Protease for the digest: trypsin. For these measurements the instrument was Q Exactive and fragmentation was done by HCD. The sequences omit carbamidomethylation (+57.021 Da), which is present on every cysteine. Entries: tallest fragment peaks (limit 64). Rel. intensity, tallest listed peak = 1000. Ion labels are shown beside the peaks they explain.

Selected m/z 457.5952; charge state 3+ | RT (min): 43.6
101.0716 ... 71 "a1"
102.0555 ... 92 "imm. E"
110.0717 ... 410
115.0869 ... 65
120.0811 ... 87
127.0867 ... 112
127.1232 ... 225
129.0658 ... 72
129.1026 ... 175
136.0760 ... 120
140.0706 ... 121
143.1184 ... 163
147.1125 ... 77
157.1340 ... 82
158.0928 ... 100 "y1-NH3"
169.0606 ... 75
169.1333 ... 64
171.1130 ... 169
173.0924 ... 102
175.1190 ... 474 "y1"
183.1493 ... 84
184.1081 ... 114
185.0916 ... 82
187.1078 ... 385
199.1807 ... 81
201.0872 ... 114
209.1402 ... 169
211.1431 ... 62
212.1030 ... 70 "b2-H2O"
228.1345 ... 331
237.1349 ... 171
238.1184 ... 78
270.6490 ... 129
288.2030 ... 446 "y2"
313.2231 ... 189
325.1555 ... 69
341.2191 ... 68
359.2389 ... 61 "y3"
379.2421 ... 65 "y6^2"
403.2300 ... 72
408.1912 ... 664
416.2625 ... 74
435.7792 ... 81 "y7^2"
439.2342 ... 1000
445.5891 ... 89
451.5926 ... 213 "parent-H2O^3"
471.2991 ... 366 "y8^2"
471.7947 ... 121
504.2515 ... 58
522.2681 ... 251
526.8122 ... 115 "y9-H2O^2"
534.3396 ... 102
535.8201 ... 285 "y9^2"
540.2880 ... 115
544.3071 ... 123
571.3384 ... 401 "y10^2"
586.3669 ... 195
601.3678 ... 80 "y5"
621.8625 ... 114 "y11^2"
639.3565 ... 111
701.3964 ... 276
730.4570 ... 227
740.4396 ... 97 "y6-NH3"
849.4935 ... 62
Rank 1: QTAEAIRELAIR
Match confidence: 99%
Chemical formula: C58H103N19O19; Calculated mass: 1369.7678 Da; Mass error: -2.9 ppm; Intensity explained: 29%; Backbone bonds with an ion: 10 of 11; Precursor neutral mass: 1369.764 Da; Order not shown by the fragments: E8-L9